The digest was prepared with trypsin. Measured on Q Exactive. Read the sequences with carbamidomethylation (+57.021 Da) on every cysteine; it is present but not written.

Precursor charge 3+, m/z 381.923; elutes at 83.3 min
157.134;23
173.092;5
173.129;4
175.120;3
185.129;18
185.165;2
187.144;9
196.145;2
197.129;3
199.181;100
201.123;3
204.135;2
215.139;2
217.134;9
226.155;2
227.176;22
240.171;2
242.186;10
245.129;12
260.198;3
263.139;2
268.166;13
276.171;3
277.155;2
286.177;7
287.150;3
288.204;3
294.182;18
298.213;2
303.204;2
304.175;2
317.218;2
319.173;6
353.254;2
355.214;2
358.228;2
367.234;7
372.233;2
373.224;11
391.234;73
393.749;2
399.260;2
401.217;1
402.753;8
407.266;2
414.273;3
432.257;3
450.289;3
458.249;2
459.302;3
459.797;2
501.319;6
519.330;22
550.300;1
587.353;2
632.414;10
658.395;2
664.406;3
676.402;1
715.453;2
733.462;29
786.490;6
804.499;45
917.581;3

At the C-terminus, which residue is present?
Lysine, i.e. K.

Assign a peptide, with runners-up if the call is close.
1. LIIATIKPFK, probability 99%

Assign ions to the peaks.
157.134 (internal IA-CO), 173.092 (internal AT), 185.129 (internal IA), 187.144 (internal TI-CO), 197.129 (internal TI-H2O), 199.181 (a2), 215.139 (internal TI), 217.134 (internal PF-CO), 226.155 (internal KP), 227.176 (b2), 242.186 (internal IK), 245.129 (internal PF), 268.166 (internal IAT-H2O), 276.171 (y2-H2O), 277.155 (y2-NH3), 286.177 (internal IAT), 294.182 (y2), 298.213 (internal IIA), 358.228 (y6-H2O++), 367.234 (y6++), 373.224 (y3-H2O), 391.234 (y3), 393.749 (y7-H2O++), 399.260 (internal IIAT), 402.753 (y7++), 414.273 (internal ATIK), 450.289 (y8-H2O++), 501.319 (y4-H2O), 519.330 (y4), 632.414 (y5), 715.453 (y6-H2O), 733.462 (y6), 786.490 (y7-H2O), 804.499 (y7), 917.581 (y8)

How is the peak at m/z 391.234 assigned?
Ion y3 is the peak at m/z 391.234: the last 3 residues (PFK), charge 1+.